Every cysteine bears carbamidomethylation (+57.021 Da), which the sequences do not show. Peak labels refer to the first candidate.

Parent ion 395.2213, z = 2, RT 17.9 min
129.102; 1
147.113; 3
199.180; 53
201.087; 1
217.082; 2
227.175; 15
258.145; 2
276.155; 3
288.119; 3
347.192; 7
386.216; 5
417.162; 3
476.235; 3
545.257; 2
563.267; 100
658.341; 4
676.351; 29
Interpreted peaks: y1 +K 147.113 | y2 +E 276.155 | y3 +A 347.192 | y4 +E 476.235 | y5 +S 563.267 | y6 +L 676.351 | b2 +LL 227.175 | y1-H2O 129.102 | y2-H2O 258.145 | y5-H2O 545.257 | y6-H2O 658.341 | a2 199.180 | precursor-H2O^2 386.216 | internal EA 201.087 | internal SE 217.082 | internal SEA 288.119 | internal SEAE 417.162
Proposed sequence: LLSEAEK
Reliability: 0.99
Not ruled out: none found
Modifications: none | Monoisotopic mass: 788.4280 Da | Error: +0.1 ppm | Share of listed intensity explained: 100% | Order not fixed by the main ion series: none

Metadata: Sample conditions: run type: standard. Ion dissociation was performed by HCD. The sample consists of synthetic peptides.